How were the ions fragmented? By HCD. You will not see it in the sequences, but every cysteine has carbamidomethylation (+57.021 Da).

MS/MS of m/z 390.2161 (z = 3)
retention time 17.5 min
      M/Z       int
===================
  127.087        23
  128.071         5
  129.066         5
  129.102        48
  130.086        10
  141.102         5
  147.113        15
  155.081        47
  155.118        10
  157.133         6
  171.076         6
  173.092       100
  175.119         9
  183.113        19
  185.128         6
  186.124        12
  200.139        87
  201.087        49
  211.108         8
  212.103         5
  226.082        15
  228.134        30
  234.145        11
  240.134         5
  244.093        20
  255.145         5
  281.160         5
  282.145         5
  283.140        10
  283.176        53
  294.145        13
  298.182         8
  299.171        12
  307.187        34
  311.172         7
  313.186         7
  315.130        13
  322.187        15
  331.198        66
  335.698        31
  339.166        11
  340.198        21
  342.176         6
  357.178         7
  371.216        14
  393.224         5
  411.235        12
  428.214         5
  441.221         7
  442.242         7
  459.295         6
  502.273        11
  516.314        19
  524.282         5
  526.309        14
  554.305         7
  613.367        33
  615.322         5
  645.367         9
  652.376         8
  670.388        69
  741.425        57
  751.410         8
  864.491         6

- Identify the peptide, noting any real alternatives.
  AENLAGPGKPSK
Confidence: 0.99
Alternative assignments: none

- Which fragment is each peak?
  147.113 y1 +K | 234.145 y2 +S | 331.198 y3 +P | 459.295 y4 +K | 516.314 y5 +G | 613.367 y6 +P | 307.187 y6^2 | 670.388 y7 +G | 335.698 y7^2 | 741.425 y8 +A | 371.216 y8^2 | 201.087 b2 +AE | 315.130 b3 +N | 428.214 b4 +L | 129.102 y1-H2O | 130.086 y1-NH3 | 313.186 y3-H2O | 298.182 y6-H2O^2 | 652.376 y7-H2O | 173.092 a2 | 127.087 internal-GP-CO | 129.066 internal-AG | 155.081 internal-GP | 157.133 internal-LA-CO | 185.128 internal-LA | 186.124 internal-GK | 200.139 internal-NL-CO | 212.103 internal-GPG | 226.082 internal-EN-H2O | 228.134 internal-NL | 244.093 internal-EN | 283.140 internal-AGPG | 283.176 internal-PGK | 299.171 internal-NLA | 339.166 internal-ENL-H2O | 340.198 internal-GPGK | 357.178 internal-ENL

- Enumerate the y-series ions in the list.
  y1, y2, y3, y4, y5, y6, y7 and y8.

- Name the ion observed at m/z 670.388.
  At m/z 670.388: y7, corresponding to the last 7 residues (GPGKPSK), charge 1+.

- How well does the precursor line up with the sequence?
  theoretical_mz=390.2155; error=+1.4 ppm.

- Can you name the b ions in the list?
  b2, b3 and b4.